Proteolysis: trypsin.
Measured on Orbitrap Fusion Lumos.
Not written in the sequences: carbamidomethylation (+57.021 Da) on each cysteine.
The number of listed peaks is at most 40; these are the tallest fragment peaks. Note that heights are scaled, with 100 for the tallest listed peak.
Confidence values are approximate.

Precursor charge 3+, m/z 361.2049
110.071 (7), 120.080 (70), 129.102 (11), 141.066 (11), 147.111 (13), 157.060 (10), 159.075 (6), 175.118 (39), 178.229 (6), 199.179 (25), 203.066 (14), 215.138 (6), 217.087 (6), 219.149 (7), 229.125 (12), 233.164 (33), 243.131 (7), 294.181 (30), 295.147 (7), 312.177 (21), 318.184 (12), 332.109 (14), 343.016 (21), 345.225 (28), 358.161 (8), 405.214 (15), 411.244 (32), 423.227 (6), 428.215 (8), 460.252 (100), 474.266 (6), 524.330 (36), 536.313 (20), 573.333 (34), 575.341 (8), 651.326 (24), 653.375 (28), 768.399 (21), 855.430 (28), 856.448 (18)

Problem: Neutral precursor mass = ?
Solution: (m/z − 1.00728) × 3 = 1080.593 Da.

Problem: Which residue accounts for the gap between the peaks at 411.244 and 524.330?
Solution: The match is leucine or isoleucine (L/I): gap 113.086, residue mass 113.084.

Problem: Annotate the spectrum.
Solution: y1 +R at 175.118 | y2 +H at 312.177 | y3 +V at 411.244 | y4 +L at 524.330 | y5 +E at 653.375 | y6 +D at 768.399 | y7 +S at 855.430 | y7++ at 428.215 | y2-NH3 at 295.147 | y5-H2O++ at 318.184 | a2 at 199.179 | int(SDE) at 332.109 | int(DEL) at 358.161 | imm H at 110.071

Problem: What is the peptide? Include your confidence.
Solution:
  IISDELVHR | 99%

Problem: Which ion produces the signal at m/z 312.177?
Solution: The ion at m/z 312.177 is y2, corresponding to the last 2 residues (HR), charge 1+.

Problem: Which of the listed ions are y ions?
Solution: y1, y2, y3, y4, y5, y6 and y7.

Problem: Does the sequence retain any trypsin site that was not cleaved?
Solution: No missed sites.

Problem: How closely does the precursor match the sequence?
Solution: Against the calculated m/z of 361.2049, the error is +0.1 ppm.